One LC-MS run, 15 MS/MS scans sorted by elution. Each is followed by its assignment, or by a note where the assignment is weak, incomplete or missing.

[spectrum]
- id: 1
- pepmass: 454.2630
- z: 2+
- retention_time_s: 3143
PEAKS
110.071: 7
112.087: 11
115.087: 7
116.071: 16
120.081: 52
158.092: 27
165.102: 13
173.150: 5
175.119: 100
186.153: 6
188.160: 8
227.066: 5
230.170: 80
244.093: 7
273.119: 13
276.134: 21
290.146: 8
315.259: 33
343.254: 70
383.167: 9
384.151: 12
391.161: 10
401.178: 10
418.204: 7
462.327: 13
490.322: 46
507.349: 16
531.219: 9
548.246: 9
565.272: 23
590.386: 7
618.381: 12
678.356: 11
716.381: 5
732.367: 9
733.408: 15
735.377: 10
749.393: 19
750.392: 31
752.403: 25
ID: unidentified

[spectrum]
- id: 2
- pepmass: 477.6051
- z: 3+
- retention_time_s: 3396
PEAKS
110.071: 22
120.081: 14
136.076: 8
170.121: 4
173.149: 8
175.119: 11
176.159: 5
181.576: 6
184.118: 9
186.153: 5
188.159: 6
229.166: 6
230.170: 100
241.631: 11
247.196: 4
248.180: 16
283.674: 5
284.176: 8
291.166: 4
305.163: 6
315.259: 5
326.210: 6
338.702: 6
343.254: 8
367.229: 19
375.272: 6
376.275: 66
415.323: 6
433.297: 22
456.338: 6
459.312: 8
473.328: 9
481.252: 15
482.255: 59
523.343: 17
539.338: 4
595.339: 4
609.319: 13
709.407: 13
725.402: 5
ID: unassigned

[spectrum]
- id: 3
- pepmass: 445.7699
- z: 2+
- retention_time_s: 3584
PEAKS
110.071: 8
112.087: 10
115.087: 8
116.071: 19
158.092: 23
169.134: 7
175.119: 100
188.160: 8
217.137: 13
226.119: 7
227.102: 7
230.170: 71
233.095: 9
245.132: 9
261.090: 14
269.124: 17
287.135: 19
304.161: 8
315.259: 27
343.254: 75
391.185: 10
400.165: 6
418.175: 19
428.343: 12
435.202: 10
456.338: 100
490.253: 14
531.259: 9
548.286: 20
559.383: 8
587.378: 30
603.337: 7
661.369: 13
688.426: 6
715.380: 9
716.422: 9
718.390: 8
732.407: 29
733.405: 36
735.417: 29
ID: no peptide assigned

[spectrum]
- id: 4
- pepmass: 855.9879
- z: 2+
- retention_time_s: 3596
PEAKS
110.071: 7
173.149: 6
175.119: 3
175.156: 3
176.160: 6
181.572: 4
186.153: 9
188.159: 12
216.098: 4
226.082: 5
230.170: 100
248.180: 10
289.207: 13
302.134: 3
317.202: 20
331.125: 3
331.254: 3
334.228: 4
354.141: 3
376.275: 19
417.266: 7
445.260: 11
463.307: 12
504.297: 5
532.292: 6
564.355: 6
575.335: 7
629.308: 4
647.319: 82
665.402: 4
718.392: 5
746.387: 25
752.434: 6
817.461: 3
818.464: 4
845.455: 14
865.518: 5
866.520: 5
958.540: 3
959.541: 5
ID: (tmt)-SQSDVVLSTTSK(tmt) isolated at M+1 (0.90)
Calculated monoisotopic mass: 1708.9613 Da
Assignments:
- 230.170: cleaved tag
- 647.319: b4
- 746.387: b5
- 317.202: b1
- 376.275: y1
- 845.455: b6
- 289.207: a1
- 463.307: y2
- 445.260: b2
- 417.266: a2
- 564.355: y3
- 752.434: y5
- 532.292: b3
- 959.541: b7 M+1
- 504.297: a3
- 718.392: a5
- 866.520: y6 M+1
- 865.518: y6
- 665.402: y4
- 216.098: internal QS
- 629.308: b4-H2O
- 818.464: a6 M+1
- 331.125: internal QSD
- 958.540: b7
- 302.134: internal SDV
- 817.461: a6

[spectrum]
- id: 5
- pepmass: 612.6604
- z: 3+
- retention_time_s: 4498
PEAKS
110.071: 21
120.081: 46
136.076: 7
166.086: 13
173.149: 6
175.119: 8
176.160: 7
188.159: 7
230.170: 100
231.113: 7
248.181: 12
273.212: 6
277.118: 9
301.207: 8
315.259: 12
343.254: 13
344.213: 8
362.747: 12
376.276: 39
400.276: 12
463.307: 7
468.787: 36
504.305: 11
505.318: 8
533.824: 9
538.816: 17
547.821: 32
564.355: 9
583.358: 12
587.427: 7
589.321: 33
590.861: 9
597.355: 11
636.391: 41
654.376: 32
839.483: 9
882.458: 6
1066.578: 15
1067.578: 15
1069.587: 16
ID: unidentified

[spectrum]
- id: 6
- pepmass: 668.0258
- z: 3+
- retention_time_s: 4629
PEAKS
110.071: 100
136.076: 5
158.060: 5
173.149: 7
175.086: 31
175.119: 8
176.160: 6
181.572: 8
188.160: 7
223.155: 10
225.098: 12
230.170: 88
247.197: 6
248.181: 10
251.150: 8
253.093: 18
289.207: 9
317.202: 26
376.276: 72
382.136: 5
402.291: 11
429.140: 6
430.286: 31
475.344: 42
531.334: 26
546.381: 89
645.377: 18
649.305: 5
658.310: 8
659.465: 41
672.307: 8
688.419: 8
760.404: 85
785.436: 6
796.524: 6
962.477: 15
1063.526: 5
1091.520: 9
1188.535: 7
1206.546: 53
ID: none found

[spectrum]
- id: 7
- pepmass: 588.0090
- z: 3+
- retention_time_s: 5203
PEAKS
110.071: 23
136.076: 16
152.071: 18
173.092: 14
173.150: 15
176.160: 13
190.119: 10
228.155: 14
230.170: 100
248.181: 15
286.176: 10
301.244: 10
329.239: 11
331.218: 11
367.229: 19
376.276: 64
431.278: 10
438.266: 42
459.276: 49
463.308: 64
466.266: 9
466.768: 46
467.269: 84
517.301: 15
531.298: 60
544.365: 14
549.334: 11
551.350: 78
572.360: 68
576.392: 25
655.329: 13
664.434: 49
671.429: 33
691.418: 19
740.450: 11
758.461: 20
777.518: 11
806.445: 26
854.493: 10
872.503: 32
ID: no peptide assigned

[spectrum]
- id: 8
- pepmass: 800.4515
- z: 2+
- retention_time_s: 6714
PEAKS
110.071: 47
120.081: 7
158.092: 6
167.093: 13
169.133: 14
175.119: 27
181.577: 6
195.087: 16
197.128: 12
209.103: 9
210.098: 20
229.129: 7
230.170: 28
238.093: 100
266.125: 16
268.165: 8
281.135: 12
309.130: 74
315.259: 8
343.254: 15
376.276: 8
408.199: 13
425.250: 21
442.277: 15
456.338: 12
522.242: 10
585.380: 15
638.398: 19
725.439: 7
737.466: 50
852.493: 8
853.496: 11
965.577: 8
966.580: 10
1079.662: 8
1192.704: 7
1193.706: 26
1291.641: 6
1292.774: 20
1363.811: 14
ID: no confident match

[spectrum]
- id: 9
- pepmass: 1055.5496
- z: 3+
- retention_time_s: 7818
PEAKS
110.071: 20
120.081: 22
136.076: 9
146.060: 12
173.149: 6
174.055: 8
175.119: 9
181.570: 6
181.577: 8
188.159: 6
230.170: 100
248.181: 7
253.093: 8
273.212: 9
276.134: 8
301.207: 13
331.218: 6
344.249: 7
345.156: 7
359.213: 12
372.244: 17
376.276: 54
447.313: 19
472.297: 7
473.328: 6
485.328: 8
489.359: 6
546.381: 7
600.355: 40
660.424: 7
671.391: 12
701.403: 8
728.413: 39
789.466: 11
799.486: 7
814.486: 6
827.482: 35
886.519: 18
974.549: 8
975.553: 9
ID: not identified

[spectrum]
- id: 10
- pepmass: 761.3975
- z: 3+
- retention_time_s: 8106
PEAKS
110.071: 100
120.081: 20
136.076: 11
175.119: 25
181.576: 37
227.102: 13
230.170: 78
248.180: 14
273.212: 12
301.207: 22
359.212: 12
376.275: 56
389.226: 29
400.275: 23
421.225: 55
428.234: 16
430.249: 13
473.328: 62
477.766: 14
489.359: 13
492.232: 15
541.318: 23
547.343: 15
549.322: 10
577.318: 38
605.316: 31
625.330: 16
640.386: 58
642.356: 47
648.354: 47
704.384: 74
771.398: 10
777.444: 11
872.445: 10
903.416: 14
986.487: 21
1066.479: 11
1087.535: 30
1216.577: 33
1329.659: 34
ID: no reliable match

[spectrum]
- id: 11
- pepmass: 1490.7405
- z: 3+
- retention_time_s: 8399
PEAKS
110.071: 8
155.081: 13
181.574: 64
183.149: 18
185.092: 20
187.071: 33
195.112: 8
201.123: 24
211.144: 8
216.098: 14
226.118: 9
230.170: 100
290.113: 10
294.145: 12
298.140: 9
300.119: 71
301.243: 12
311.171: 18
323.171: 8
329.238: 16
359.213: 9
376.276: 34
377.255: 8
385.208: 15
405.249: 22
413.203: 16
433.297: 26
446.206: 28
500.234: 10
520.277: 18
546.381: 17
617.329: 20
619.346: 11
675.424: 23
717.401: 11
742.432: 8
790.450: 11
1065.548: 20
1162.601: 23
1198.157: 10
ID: not identified

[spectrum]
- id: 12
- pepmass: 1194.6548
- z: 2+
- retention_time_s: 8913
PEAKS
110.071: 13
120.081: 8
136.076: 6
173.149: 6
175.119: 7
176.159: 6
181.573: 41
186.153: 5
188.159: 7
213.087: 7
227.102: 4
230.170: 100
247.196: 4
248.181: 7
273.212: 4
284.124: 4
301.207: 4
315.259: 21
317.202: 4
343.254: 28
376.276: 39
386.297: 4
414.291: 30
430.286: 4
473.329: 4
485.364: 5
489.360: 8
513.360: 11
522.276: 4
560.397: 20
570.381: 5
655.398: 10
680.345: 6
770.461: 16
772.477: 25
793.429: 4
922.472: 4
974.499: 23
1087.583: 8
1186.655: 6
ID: none found

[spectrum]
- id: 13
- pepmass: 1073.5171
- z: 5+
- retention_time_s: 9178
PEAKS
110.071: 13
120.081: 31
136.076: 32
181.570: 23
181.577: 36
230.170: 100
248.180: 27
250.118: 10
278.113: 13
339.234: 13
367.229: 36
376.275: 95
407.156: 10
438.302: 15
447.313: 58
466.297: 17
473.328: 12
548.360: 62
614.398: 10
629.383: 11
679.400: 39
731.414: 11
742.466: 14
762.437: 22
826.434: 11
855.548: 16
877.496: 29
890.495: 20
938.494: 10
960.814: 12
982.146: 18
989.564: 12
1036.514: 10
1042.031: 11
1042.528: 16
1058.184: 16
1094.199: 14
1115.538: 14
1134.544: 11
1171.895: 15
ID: no peptide assigned

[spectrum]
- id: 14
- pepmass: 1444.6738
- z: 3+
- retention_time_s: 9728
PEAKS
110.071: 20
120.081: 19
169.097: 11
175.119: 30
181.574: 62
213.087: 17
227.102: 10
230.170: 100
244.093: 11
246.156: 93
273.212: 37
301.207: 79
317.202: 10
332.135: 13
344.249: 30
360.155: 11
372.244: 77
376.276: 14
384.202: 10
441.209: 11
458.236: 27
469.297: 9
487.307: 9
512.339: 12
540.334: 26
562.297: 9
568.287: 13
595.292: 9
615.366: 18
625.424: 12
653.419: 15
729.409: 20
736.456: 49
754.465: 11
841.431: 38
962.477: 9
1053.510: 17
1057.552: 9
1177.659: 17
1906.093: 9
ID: no confident match

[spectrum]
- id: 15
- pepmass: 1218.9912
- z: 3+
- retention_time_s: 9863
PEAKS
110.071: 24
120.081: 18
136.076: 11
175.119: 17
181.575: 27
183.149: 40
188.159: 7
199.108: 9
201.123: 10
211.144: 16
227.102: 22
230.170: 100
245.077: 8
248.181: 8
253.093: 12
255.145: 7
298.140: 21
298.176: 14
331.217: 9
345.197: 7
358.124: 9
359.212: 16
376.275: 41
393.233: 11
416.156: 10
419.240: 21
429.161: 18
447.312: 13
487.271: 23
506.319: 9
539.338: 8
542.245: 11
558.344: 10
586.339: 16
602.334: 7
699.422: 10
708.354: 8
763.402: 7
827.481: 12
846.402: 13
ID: (tmt)-EQVLQPVSAEVLELDIREVYQPGSVLDFPR (0.60)
Assignments:
- 230.170: cleaved tag
- 487.271: b2
- 419.240: y3
- 120.081: immonium F
- 175.119: y1
- 359.212: b1
- 586.339: b3
- 827.481: b5
- 136.076: immonium Y
- 558.344: a3
- 699.422: b4
- 331.217: a1
- 255.145: y2-NH3

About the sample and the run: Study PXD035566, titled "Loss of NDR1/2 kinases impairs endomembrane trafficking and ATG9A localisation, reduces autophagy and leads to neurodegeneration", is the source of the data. The sample derives from Mus musculus. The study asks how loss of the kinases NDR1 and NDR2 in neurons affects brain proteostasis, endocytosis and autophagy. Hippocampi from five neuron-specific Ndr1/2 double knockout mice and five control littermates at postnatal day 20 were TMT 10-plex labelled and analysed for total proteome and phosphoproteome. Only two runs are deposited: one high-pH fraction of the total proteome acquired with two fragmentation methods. Recorded for this sample: strain: C57BL/6J background; material: hippocampus; time: postnatal day 20; extract: total proteome (phospho-enrichment flow-through), high-pH reversed-phase fraction; tmt mix: 5 control and 5 Ndr1/2 double knockout hippocampi; fraction: high-pH fraction 4. Digestion enzyme: trypsin. Mass spectrometer: Orbitrap Eclipse. Fragmentation method: HCD.